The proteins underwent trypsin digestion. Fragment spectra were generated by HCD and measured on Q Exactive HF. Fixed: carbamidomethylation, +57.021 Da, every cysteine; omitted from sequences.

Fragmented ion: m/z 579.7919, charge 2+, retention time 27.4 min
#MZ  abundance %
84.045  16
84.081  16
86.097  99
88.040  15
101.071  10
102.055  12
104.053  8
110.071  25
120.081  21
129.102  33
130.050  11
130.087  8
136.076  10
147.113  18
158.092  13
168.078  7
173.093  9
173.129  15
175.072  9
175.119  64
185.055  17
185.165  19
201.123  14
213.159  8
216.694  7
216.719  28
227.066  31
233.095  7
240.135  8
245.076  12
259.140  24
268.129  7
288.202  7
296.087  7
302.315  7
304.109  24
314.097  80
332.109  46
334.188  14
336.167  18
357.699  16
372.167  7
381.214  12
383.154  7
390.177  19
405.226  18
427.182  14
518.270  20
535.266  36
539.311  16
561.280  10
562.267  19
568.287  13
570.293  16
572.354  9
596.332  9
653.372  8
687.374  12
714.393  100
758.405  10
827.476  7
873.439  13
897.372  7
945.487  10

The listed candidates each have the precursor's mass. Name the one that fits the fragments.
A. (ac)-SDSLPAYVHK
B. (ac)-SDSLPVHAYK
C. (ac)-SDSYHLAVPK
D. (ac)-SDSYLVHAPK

B, namely (ac)-SDSLPVHAYK. b and y ions with a match: 7 for A, 9 for B, 5 for C and 5 for D.

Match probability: 99%
Peak identities: y(1) (147.113); y(3) (381.214); y(4) (518.270); y(6) (714.393); y(6)++ (357.699); y(7) (827.476); b(1) (130.050); b(2) (245.076); b(3) (332.109); y(1)-H2O (129.102); y(1)-NH3 (130.087); b(2)-H2O (227.066); b(3)-H2O (314.097); b(4)-H2O (427.182); a(1) (102.055); int. SL-CO (173.129); int. SL (201.123); int. PVH (334.188); int. HAY (372.167); int. PVHA (405.226); int. PVHAY (568.287); imm. K-NH3 (84.081); imm. L/I (86.097); imm. D (88.040); imm. H (110.071); imm. Y (136.076)